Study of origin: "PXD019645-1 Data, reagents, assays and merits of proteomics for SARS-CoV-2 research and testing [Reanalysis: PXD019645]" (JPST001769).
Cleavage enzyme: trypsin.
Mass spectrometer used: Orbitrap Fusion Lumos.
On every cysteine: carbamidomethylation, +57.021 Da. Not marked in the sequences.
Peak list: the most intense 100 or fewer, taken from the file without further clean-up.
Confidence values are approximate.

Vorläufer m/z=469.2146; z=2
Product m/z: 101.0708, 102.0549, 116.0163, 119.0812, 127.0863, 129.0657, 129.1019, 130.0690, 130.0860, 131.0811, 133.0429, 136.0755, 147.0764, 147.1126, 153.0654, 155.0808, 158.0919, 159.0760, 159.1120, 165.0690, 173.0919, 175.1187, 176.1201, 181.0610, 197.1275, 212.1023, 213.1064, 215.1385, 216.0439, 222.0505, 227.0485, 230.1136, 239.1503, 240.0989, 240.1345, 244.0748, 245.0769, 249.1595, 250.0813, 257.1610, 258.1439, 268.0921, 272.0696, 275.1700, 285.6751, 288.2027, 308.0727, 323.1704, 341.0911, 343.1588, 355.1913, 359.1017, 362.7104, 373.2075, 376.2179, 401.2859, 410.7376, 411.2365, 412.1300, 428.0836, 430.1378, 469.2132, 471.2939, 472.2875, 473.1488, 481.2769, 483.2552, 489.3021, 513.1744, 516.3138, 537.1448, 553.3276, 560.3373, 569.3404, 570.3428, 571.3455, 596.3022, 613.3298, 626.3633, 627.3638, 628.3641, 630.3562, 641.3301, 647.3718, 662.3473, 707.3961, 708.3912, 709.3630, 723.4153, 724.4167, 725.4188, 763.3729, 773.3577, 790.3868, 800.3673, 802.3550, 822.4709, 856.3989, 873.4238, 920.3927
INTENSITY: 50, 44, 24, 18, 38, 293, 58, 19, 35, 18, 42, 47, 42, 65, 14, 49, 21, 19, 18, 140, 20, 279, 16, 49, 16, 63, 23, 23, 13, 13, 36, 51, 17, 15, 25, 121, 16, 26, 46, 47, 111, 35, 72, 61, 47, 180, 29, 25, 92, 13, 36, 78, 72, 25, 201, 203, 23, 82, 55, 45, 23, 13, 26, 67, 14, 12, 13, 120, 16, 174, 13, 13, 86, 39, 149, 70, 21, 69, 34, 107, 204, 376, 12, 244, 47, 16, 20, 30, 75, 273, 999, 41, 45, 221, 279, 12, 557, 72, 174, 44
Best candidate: M(+15.99)CNDLLR
Chance of being right: 0.99
Other contenders: none close
Mods: oxidation on M1
Molecular formula: C36H64N12O13S2
Calculated mass: 936.4157 Da
Mass error: -1.1 ppm
Share of listed intensity explained: 22%
Cleavages seen: 6 of 6
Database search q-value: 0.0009
Measured neutral mass: 936.415 Da
Peak annotations:
133.0429 → imm(C(cam))
158.0919 → y1-NH3
175.1187 → y1
176.1201 → y1 isotope
244.0748 → b2-CH4SO
245.0769 → b2-CH4SO isotope
288.2027 → y2
308.0727 → b2
401.2859 → y3
469.2132 → precursor++
516.3138 → y4
537.1448 → b4
613.3298 → y5-NH3
630.3562 → y5
773.3577 → y6-NH3
790.3868 → y6